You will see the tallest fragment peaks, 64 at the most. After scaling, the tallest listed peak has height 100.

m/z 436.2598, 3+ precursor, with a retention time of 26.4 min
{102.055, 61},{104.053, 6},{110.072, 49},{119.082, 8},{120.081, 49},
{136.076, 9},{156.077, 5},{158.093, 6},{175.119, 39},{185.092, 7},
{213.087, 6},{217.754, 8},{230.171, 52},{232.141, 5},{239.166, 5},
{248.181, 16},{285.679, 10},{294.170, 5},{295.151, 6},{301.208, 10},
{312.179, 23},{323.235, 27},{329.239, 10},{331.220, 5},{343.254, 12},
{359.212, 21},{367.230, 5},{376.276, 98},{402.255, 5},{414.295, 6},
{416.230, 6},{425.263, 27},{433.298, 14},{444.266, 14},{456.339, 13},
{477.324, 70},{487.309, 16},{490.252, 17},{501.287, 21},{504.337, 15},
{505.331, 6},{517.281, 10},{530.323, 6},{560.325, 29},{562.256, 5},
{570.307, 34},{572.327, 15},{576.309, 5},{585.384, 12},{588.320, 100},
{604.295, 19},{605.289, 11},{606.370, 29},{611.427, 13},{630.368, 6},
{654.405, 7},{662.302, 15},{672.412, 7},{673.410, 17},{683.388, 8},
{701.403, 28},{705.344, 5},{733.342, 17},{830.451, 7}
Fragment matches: {"imm E": 102.06, "intact tag": 230.17, "y2^2+": 239.17, "b1": 329.24, "y1": 376.28, "b2": 444.27, "y2": 477.32, "b3": 501.29, "a4": 560.33, "b4-H2O": 570.31, "b4": 588.32, "y3": 606.37, "a5": 673.41, "b5-H2O": 683.39, "b5": 701.40, "b6": 830.45}
Top hit: (+229.16)-VN(+0.98)GSLETK(+229.16) (confidence 99%)
Modified residues: a TMT 6/10/11-plex tag on the N-terminus, deamidation on N2 and a TMT 6/10/11-plex tag on K8; Monoisotopic mass: 1305.7546 Da; Precursor error: +2.3 ppm; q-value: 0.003; Taxon: Rattus norvegicus; Neutral mass: 1305.758 Da; Order not fixed by the main ion series: none

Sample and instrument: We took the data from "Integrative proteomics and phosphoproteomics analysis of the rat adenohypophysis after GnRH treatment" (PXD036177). The sample derives from Rattus norvegicus. Recorded for this sample: material: adenohypophysis; multiplexed conditions: negative control and GnRH (gonadorelin) treated. Proteins were cut into peptides with trypsin. Instrument used: Q Exactive HF. Fragmentation used: HCD.